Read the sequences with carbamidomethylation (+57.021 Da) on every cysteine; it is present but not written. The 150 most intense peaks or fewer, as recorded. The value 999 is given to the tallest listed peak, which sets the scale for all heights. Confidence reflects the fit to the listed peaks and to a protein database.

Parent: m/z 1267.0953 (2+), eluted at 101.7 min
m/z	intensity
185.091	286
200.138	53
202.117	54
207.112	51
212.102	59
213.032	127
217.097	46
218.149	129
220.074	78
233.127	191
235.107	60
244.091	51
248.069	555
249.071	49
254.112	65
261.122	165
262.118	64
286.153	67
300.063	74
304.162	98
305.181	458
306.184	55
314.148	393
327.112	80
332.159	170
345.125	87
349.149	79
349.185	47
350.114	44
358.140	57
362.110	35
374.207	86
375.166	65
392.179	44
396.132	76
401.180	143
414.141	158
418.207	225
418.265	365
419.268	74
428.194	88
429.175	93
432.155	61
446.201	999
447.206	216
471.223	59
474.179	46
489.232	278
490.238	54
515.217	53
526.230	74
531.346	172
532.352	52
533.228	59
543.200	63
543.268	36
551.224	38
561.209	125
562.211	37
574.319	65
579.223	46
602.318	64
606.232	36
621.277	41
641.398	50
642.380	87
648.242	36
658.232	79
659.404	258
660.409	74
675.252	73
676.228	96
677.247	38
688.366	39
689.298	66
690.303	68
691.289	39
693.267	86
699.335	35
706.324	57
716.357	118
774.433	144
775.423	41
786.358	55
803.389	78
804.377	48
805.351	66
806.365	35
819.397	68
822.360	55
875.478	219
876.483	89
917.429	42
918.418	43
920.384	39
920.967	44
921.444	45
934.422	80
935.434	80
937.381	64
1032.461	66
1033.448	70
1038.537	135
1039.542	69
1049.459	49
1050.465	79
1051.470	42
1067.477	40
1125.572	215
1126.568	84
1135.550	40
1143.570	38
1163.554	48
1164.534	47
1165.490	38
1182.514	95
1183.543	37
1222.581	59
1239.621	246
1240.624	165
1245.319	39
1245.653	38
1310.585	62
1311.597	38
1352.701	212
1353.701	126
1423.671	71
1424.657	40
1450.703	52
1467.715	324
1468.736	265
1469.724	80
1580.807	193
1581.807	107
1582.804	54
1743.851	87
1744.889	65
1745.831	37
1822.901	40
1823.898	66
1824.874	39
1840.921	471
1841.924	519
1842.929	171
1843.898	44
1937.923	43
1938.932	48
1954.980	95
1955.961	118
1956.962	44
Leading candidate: SCPSFNPYLDLNSYTDQILSAK
Probability correct: 99%
Modified residues: only the fixed ones; Molecular formula: C112H169N27O38S; Calculated monoisotopic mass: 2532.1843 Da; Precursor error: -3.2 ppm; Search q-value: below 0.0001; From protein: Putative Deoxyhypusine synthase (NITMOv2_4302, A0A0K2GII3); Protein positions: 239-260; Protein's organism: Nitrospira moscoviensis
Peaks accounted for: 218.149 [y2]; 305.181 [y3]; 418.265 [y4]; 531.346 [y5]; 659.404 [y6]; 774.433 [y7]; 875.478 [y8]; 1038.537 [y9]; 1125.572 [y10]; 1239.621 [y11]; 1352.701 [y12]; 1467.715 [y13]; 1580.807 [y14]; 1743.851 [y15]; 1840.921 [y16]; 920.967 [y16(2+)]; 1954.980 [y17]; 1143.570 [y20(2+)]; 248.069 [b2]; 345.125 [b3]; 432.155 [b4]; 579.223 [b5]; 693.267 [b6]; 200.138 [y2-18]; 641.398 [y6-18]; 642.380 [y6-17]; 1222.581 [y11-17]; 1450.703 [y13-17]; 1822.901 [y16-18]; 1823.898 [y16-17]; 1937.923 [y17-17]; 327.112 [b3-18]; 414.141 [b4-18]; 561.209 [b5-18]; 675.252 [b6-18]; 676.228 [b6-17]; 220.074 [a2]; 551.224 [a5]; 185.091 [internal-PS]; 207.112 [internal-SF-28]; 212.102 [internal-NP]; 217.097 [internal-SF-18]; 233.127 [internal-PY-28]; 235.107 [internal-SF]; 244.091 [internal-DQ]; 261.122 [internal-PY]; 262.118 [internal-FN]; 314.148 [internal-PSF-18]; 332.159 [internal-PSF]; 349.149 [internal-SFN]; 374.207 [internal-PYL]; 375.166 [internal-NPY]; 392.179 [internal-YLD]; 446.201 [internal-PSFN]; 489.232 [internal-PYLD]; 602.318 [internal-PYLDL]; 716.357 [internal-PYLDLN]; 249.071 [b2 isotope]; 306.184 [y3 isotope]; 419.268 [y4 isotope]; 447.206 [internal-PSFN isotope]; 490.238 [internal-PYLD isotope]; 532.352 [y5 isotope]; 562.211 [b5-18 isotope]; 660.409 [y6 isotope]; 876.483 [y8 isotope]; 1039.542 [y9 isotope]; 1126.568 [y10 isotope]; 1240.624 [y11 isotope]; 1353.701 [y12 isotope]; 1581.807 [y14 isotope]; 1582.804 [y14 2nd isotope]; 1841.924 [y16 isotope]; 1842.929 [y16 2nd isotope]; 1938.932 [y17-17 isotope]

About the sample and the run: Species: Nitrospira moscoviensis. Experimental condition: run type: fraction series; strain: M-1; genome: NZ_CP011801.1; material: cells; medium: NOB mineral salts medium with nitrite; setting: membrane bioreactor, steady state; extract: soluble protein fraction, high pH reversed-phase fractionated; fraction: high pH fraction 6. Cleavage enzyme: trypsin. Run on Q Exactive.